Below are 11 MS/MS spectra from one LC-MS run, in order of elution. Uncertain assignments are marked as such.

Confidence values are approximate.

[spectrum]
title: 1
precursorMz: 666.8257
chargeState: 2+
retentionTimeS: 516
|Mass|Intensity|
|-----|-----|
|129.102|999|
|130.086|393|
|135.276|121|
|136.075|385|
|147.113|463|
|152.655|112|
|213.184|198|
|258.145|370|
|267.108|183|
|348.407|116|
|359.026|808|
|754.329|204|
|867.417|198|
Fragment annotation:
129.102  y1-H2O
130.086  y1-NH3
136.075  immonium Y
147.113  y1
258.145  y2-H2O
267.108  int EH
754.329  y6
867.417  y7
Likeliest peptide: KAEHIEEGYEK
Confidence: 0.90
Modifications: none
Calculated mass: 1331.6357 Da
Precursor error: +0.8 ppm
From protein: Plasmid stabilization protein (HYPDE_36178, N0B9I3)

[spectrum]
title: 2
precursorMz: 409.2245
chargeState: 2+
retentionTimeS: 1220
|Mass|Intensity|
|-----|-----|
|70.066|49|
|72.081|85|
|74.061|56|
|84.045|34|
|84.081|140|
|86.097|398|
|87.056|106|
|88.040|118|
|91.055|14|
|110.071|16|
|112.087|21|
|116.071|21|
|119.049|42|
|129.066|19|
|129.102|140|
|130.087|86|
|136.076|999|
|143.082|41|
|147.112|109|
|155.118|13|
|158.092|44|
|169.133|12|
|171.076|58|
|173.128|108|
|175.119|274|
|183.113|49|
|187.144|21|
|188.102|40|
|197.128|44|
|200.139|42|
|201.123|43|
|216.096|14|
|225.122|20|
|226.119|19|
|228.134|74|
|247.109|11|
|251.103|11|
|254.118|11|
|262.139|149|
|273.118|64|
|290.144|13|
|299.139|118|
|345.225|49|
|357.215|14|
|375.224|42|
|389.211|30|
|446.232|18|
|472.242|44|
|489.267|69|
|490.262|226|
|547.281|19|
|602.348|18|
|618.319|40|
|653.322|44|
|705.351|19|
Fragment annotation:
74.061  immonium T
84.081  immonium K-NH3
86.097  immonium L/I
87.056  a1
88.040  immonium D
129.102  y1-H2O
130.087  y1-NH3
147.112  y1
188.102  a2
216.096  b2
262.139  y2
357.215  y3-H2O
375.224  y3
472.242  y4-NH3
489.267  y4
602.348  y5
653.322  b6-H2O
Likeliest peptide: NTLNIDK
Confidence: 0.80

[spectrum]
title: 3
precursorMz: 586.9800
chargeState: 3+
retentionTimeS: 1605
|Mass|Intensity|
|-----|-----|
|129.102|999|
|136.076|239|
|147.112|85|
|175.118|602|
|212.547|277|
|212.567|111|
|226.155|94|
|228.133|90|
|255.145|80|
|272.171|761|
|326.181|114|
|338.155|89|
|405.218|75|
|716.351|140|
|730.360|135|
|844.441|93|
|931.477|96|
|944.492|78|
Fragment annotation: no ion series assigned
Likeliest peptide: not identified

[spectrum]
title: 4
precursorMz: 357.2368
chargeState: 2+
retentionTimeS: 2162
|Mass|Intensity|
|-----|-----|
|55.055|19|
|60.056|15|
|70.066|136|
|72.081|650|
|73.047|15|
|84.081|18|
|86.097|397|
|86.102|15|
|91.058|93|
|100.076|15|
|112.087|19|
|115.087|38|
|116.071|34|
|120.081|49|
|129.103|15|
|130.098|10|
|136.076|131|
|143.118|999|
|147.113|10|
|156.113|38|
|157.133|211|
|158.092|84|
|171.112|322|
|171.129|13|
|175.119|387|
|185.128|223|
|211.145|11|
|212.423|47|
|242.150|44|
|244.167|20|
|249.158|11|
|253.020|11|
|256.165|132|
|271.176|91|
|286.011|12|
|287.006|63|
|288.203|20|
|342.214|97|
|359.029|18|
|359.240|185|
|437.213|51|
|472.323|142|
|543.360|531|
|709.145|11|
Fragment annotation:
72.081  immonium V
86.097  immonium L/I
112.087  immonium R-NH3
143.118  a2
157.133  int AI-CO
158.092  y1-NH3
171.112  b2
175.119  y1
185.128  int AI
242.150  b3
256.165  int AIA
271.176  y2-NH3
288.203  y2
342.214  y3-NH3
359.240  y3
472.323  y4
543.360  y5
Likeliest peptide: AVAIALR
Confidence: 0.85
Modifications: none
Calculated mass: 712.4596 Da
Precursor error: -0.7 ppm

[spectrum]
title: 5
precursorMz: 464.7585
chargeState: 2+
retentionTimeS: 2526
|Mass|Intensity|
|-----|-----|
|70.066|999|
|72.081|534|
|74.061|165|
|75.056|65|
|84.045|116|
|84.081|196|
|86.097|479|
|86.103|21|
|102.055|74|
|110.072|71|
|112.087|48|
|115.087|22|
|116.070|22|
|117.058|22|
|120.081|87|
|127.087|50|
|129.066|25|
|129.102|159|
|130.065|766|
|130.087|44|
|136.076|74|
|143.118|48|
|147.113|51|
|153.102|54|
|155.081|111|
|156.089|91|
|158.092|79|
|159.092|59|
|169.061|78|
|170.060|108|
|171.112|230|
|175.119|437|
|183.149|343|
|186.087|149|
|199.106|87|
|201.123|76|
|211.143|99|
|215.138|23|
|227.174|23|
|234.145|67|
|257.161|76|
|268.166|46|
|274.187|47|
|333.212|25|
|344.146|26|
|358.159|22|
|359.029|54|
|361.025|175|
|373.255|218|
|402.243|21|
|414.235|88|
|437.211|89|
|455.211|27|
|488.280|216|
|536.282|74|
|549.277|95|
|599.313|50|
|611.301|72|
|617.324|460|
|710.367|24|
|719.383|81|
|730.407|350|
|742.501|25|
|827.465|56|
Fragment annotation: no ion series assigned
Likeliest peptide: no peptide assigned

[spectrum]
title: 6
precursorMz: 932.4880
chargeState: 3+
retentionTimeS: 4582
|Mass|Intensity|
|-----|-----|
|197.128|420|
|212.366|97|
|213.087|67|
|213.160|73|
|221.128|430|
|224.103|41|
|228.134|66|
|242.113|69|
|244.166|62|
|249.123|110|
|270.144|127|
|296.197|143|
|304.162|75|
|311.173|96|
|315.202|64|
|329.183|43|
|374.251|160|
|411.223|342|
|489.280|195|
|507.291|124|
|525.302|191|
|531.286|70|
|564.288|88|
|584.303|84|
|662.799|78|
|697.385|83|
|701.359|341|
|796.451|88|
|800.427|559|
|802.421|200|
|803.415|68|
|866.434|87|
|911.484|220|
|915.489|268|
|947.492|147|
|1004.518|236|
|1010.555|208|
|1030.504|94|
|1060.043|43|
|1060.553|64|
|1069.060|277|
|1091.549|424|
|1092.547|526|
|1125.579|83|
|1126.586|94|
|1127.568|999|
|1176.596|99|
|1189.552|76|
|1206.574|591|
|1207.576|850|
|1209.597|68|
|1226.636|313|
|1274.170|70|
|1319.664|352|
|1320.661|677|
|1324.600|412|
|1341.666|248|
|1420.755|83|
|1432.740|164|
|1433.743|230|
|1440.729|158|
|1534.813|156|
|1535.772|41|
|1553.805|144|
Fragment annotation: no ion series assigned
Likeliest peptide: unknown

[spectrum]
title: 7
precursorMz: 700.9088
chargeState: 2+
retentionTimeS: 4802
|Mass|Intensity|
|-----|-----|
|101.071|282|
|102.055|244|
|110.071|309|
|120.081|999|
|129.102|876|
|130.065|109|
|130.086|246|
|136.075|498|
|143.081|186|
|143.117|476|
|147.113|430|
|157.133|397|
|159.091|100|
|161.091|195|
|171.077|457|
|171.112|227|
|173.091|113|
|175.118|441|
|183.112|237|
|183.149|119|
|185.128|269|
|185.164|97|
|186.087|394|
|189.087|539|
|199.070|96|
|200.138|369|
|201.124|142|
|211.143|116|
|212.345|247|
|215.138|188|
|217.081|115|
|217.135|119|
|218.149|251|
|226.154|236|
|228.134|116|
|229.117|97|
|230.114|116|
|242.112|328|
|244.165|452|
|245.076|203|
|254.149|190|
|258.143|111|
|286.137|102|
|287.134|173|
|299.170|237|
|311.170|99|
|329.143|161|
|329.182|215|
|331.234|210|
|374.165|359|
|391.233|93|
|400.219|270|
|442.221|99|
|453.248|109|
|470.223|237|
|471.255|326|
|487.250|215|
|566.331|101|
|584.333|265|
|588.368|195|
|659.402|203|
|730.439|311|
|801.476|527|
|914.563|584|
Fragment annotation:
129.102  y1-H2O
130.086  y1-NH3
147.113  y1
161.091  a2
171.077  b2-H2O
189.087  b2
200.138  y2-H2O
201.124  y2-NH3
218.149  y2
230.114  int AAS
242.112  b3-H2O
258.143  int SGL
287.134  int TAN
299.170  int ANI
329.182  int ASGL
331.234  y3
374.165  b4
400.219  int TANI
470.223  b5-NH3
487.250  b5
588.368  y6
659.402  y7
730.439  y8
801.476  y9
914.563  y10
Likeliest peptide: STANILAAASGLIAK
Confidence: 0.99
Modifications: none
Calculated mass: 1399.8035 Da
Precursor error: -0.3 ppm

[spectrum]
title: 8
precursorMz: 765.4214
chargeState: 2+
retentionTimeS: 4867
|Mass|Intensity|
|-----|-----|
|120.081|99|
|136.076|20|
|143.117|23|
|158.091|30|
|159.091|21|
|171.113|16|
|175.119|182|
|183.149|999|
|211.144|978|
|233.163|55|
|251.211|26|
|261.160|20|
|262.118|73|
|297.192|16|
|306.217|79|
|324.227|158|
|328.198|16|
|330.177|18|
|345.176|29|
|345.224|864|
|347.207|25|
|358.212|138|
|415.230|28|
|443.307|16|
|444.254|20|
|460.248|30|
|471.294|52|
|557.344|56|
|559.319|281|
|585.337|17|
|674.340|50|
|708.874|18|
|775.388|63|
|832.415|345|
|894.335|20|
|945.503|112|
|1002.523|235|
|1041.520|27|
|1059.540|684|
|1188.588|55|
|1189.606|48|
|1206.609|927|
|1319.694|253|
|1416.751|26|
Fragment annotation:
143.117  int GL-CO
158.091  y1-NH3
171.113  int GL
175.119  y1
183.149  a2
211.144  b2
328.198  y3-NH3
345.224  y3
358.212  y7^2
460.248  y4
559.319  y5
708.874  y14^2
1319.694  y13
1416.751  y14
Likeliest peptide: IPM(ox)GLSISVGVDGLR
Confidence: 0.55

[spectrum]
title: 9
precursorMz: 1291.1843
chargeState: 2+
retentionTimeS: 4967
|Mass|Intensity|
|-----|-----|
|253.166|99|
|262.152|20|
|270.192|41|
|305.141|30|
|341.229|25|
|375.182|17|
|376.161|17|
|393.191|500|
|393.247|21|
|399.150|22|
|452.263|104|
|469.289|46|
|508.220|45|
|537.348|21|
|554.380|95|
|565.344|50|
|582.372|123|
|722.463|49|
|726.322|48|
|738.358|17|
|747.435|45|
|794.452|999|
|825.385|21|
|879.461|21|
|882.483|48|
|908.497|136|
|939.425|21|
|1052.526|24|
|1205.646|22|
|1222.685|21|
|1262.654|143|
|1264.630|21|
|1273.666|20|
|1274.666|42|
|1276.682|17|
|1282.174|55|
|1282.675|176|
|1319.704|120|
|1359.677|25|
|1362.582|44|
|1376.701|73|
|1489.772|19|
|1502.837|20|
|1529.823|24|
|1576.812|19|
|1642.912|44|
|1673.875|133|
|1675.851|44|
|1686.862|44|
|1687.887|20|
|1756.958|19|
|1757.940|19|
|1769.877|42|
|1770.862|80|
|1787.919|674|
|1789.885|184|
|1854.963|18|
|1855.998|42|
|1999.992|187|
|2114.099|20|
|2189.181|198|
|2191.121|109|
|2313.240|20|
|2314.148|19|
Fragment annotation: no ion series assigned
Likeliest peptide: no peptide assigned

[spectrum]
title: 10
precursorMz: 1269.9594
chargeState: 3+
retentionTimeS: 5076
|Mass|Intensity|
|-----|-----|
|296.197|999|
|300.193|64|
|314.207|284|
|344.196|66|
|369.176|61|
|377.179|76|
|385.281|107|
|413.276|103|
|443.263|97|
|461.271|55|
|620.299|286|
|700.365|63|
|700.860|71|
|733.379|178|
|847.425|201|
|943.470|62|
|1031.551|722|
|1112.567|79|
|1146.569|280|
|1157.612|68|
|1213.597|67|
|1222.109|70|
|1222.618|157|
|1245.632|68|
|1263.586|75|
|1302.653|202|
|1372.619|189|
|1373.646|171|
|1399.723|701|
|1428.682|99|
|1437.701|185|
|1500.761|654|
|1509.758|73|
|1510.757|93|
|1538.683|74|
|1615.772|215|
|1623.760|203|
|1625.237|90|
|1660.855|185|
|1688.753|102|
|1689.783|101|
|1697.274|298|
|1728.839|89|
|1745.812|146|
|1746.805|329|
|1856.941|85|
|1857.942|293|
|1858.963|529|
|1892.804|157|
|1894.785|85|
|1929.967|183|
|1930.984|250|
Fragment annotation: no ion series assigned
Likeliest peptide: no reliable match

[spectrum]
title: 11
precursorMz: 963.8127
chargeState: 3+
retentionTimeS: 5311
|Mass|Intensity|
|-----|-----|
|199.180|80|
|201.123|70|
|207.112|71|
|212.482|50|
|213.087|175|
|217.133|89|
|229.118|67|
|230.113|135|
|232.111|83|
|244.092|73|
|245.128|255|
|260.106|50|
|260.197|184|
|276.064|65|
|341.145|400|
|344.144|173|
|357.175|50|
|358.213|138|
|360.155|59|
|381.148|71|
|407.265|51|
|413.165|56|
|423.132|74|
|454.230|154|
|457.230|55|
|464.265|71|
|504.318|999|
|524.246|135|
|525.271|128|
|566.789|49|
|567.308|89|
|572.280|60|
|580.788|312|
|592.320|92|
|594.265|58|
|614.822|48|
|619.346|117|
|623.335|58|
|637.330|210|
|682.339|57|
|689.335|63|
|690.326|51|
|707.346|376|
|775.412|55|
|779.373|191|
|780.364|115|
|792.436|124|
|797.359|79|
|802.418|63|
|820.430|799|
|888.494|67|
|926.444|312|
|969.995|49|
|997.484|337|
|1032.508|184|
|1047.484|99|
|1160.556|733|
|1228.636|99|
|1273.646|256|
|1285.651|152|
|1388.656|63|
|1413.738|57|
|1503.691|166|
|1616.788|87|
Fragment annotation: no ion series assigned
Likeliest peptide: unassigned

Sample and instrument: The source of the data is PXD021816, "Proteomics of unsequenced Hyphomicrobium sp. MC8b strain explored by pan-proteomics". The sample was prepared from Hyphomicrobium sp. MC8b. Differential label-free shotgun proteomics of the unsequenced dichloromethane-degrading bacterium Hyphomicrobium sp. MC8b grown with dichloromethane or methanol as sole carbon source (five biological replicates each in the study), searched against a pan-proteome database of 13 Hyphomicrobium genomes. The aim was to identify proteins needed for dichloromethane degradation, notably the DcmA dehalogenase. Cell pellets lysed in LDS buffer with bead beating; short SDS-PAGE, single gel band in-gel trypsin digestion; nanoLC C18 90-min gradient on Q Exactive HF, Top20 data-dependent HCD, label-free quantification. Sample conditions: strain: MC8b; material: cells; medium: mineral minimal medium; time: exponential phase; genome: PRJEB40967. Protein cleavage by trypsin. Mass spectrometer: Q Exactive HF.